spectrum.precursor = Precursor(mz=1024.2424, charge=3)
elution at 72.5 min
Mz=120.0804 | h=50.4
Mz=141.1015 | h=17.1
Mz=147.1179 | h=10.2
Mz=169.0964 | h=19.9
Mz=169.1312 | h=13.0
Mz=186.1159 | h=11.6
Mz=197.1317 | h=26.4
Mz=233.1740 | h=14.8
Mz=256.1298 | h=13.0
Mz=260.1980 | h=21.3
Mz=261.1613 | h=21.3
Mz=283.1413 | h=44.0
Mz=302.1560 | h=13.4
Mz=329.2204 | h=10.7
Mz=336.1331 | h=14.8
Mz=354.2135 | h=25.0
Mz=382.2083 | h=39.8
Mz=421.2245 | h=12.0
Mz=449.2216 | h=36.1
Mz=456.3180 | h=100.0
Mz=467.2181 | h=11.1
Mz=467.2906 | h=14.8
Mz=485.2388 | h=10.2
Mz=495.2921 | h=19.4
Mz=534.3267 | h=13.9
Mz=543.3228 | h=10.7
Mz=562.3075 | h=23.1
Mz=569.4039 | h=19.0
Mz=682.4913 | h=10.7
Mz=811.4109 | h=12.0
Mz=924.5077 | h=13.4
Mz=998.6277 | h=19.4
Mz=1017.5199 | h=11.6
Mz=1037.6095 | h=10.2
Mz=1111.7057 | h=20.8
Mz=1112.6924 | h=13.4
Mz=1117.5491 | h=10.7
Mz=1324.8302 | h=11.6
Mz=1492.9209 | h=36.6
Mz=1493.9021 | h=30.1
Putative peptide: IFMGLPASSAAAGSGFIPANVLTSQILPVIK 90%
Mods: none; Theoretical neutral mass: 3069.6937 Da; Explained intensity: 78%; Precursor neutral mass: 3069.705 Da
Matched peaks: y_2 (260.1980), y_4 (456.3180), y_5 (569.4039), y_6 (682.4913), y_9 (998.6277), y_10 (1111.7057), y_12 (1324.8302), y_14 (1492.9209), b_2 (261.1613), b_4 (449.2216), b_5 (562.3075), a_4 (421.2245), int(PA-CO) (141.1015), int(PA) (169.0964), int(PV-CO) (169.1312), int(PV) (197.1317), int(PAS) (256.1298), int(PAN) (283.1413), int(MGL) (302.1560), int(FMG) (336.1331), int(PANV) (382.2083), int(PASSAA) (485.2388), int(PANVL) (495.2921), F immonium (120.0804), y_10 iso1 (1112.6924), y_14 iso1 (1493.9021)

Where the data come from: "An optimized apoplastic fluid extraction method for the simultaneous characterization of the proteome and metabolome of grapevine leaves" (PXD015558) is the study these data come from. The material is from Vitis vinifera. The study optimises a vacuum-infiltration-centrifugation method to extract apoplastic fluid from grapevine leaves for simultaneous proteome and metabolome profiling. Two cultivars, Trincadeira and Regent, were sampled from clonal plants. Proteins were fractionated by 1D gel and digested in-gel. The sample: material: leaf apoplastic fluid; extract: apoplastic proteins, methanol/ammonium acetate precipitated, in-gel trypsin digest. Proteolytic enzyme: trypsin. Note that the instrument was TripleTOF 6600.